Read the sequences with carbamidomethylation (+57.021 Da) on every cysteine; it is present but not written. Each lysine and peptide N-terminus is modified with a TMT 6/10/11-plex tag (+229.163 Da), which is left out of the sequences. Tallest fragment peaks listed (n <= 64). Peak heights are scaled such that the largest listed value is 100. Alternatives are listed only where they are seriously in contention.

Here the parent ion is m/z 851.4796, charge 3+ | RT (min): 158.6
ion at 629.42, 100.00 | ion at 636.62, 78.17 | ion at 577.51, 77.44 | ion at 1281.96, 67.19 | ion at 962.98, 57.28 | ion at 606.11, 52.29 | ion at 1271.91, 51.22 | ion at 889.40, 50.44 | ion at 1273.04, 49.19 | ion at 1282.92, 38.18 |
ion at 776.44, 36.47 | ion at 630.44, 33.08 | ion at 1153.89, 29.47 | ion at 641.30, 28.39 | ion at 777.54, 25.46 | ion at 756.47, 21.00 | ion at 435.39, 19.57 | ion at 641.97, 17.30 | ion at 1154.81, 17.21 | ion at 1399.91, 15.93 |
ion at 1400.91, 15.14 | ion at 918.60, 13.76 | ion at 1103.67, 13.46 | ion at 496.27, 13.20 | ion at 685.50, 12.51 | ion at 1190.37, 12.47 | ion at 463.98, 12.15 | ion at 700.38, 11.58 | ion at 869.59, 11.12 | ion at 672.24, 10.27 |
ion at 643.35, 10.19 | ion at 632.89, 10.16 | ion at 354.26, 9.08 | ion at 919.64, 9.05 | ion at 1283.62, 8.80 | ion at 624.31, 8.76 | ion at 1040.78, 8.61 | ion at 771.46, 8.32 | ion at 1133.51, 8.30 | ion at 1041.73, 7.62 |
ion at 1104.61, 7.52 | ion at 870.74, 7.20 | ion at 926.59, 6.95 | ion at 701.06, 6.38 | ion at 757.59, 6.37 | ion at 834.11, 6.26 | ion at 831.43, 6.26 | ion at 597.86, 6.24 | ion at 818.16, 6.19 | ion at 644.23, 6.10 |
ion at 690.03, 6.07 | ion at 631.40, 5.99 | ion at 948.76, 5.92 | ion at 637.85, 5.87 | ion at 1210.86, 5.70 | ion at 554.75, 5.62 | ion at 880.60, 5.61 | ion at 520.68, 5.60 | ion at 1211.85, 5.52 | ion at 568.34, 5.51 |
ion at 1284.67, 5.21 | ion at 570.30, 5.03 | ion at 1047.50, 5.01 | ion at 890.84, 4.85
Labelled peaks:
629.42 y5
776.44 y6
918.60 y8
1103.67 y10
1271.91 y12
636.62 y12++
672.24 y13++
1399.91 y14
700.38 y14++
570.30 b4
685.50 b5
756.47 b6
869.59 b7
435.39 b7++
926.59 b8
463.98 b8++
1040.78 b9
1153.89 b10
577.51 b10++
1210.86 b11
606.11 b11++
1281.96 b12
641.30 b12++
690.03 b13++
818.16 b16++
889.40 b18++
962.98 b19++
1133.51 b22++
630.44 y5 isotope
757.59 b6 isotope
870.74 b7 isotope
919.64 y8 isotope
1104.61 y10 isotope
1154.81 b10 isotope
1273.04 y12 isotope
1282.92 b12 isotope
1400.91 y14 isotope
Leading candidate: VAAVDALGNIGAPAGQAAFPMLLR - 99%
Formula: C112[13C]4H191N30[15N]O31S
Intensity explained: 82%
Cleavages seen: 15 of 23
Protein: Uncharacterized protein (PAPYR_2431, A0ABQ8UTG7)
Position in protein: 559-582
Order taken from the database: V1-V4, G15-Q16, P20-L22, L23-R24

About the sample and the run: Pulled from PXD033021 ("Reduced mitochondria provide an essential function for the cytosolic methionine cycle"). The sample analysed here came from Paratrimastix pyriformis. Recorded for this sample: material: cells; tmt channels: differential centrifugation subcellular fractions (LOPIT). Proteolysis: trypsin. Peptides were fragmented with CID and the spectra were recorded on Orbitrap Fusion. Low-resolution MS/MS; allow 0.5 m/z on fragment masses.